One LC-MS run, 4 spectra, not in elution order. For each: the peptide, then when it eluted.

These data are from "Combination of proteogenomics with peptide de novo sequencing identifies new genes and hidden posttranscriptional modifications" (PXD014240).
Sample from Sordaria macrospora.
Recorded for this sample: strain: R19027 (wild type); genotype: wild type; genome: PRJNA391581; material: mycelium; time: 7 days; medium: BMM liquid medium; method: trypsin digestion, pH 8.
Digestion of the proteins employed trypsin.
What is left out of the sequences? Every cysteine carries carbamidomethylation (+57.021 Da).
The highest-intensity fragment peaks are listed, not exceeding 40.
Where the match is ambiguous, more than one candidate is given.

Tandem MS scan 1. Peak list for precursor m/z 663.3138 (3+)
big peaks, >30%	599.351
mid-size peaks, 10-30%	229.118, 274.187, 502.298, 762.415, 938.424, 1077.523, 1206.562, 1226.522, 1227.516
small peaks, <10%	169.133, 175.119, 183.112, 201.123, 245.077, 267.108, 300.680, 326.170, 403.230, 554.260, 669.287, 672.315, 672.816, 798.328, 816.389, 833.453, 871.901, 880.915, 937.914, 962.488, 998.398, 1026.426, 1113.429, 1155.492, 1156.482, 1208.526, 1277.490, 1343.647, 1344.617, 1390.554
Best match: IDESSLHEDEAYPVEVR [firm]
Fragment annotation: y1 175.119 | a2 201.123 | b2 229.118 | internal DE 245.077 | internal HE 267.108 | y2 274.187 | internal PVE 326.170 | y3 403.230 | y4 502.298 | y5 599.351 | y11²⁺ 672.315 | y6 762.415 | y7 833.453 | y15-NH3²⁺ 871.901 | y16²⁺ 937.914 | y8 962.488 | b9 1026.426 | y9 1077.523 | b10 1155.492 | y10 1206.562 | b11 1226.522 | b11 isotope 1227.516
tR = 43.2 min

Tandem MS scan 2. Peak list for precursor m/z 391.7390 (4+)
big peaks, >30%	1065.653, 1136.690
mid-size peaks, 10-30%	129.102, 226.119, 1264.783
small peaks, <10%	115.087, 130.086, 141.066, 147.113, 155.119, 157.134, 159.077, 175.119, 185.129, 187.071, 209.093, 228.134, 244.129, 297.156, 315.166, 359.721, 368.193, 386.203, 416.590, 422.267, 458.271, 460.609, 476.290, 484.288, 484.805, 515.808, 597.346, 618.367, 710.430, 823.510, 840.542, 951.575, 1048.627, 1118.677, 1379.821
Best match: IADKAPQIIRPVSR [firm]
Fragment annotation: a2 157.134 | internal AD-CO 159.077 | y1 175.119 | b2 185.129 | internal AD 187.071 | internal PQ 226.119 | internal DK 244.129 | internal APQ 297.156 | internal ADK 315.166 | internal ADKA 386.203 | y11³⁺ 422.267 | y4 458.271 | y12³⁺ 460.609 | y8-NH3²⁺ 476.290 | y13³⁺ 484.288 | y8²⁺ 484.805 | y5-NH3 597.346 | y6-NH3 710.430 | y7-NH3 823.510 | y7 840.542 | y8-NH3 951.575 | y9-NH3 1048.627 | y9 1065.653 | y10-H2O 1118.677 | y10 1136.690 | y11 1264.783 | y12 1379.821
tR = 25.0 min

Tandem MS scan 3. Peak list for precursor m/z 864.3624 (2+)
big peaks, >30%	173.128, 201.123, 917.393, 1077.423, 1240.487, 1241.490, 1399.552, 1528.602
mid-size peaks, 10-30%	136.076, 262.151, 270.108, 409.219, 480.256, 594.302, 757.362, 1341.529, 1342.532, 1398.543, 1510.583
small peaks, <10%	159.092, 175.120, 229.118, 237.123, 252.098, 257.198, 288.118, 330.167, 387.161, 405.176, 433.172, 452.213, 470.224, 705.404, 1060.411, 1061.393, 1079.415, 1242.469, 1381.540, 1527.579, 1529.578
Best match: TVEGTYCCYNAFSR [firm]
Fragment annotation: Imm-Y 136.076 | a2 173.128 | y1 175.120 | b2 201.123 | internal VE 229.118 | y2 262.151 | internal EGT-H2O 270.108 | internal EGT 288.118 | b3 330.167 | y3 409.219 | b5-H2O 470.224 | y4 480.256 | y5 594.302 | y6 757.362 | y7 917.393 | y8 1077.423 | y9 1240.487 | y9 isotope 1241.490 | y10 1341.529 | y10 isotope 1342.532 | y11-NH3 1381.540 | y12-NH3 1510.583
tR = 40.5 min

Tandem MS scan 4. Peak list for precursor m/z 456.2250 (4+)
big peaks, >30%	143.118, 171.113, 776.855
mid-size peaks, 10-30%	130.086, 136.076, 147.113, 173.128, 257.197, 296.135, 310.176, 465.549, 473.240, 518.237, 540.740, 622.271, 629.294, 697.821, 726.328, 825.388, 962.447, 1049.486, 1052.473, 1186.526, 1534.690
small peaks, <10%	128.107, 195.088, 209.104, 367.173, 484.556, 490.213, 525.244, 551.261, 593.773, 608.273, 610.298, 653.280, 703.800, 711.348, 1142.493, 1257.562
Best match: VAVTGHAHSHNTHYYK [firm]
Fragment annotation: y1-NH3 130.086 | Imm-Y 136.076 | a2 143.118 | y1 147.113 | b2 171.113 | internal GH 195.088 | internal HA 209.104 | internal TGH 296.135 | y2 310.176 | internal TGHA 367.173 | y11³⁺ 465.549 | y3 473.240 | y12³⁺ 484.556 | internal HNTH 490.213 | y13³⁺ 518.237 | y8²⁺ 525.244 | y14³⁺ 551.261 | y9²⁺ 593.773 | y4 610.298 | y10²⁺ 629.294 | y11²⁺ 697.821 | y5 711.348 | y12²⁺ 726.328 | y13²⁺ 776.855 | y6 825.388 | y7 962.447 | y8 1049.486 | y9 1186.526 | y10 1257.562 | y13-H2O 1534.690
tR = 2.5 min